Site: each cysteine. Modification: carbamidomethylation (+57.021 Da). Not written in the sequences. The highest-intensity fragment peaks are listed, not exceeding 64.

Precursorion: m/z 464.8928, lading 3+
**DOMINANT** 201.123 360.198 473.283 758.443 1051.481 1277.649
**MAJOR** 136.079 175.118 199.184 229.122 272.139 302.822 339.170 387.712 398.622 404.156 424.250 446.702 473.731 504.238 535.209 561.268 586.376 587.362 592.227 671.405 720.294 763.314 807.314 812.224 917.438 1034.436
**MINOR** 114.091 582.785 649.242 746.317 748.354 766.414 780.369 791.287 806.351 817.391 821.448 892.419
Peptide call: DLLPDTNIIANR with a calcium ion in place of two protons (+37.947 Da); the site is not settled - 90%
Neutral mass: 1391.657 Da
Ion assignments:
| m/z | ion |
|---|---|
| 473.283 | y4 |
| 1277.649 | y11 |
| 1051.481 | y9 |
| 360.198 | y3 |
| 201.123 | a2 |
| 175.118 | y1 |
| 807.314 | b7 |
| 592.227 | b5 |
| 582.785 | y10^2+ |

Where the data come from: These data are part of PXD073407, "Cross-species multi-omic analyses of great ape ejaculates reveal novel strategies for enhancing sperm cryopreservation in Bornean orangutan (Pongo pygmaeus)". The study covers Pan troglodytes and Pongo pygmaeus. Sample details: material: seminal plasma. Digested with trypsin. The measurements were made on Orbitrap Fusion.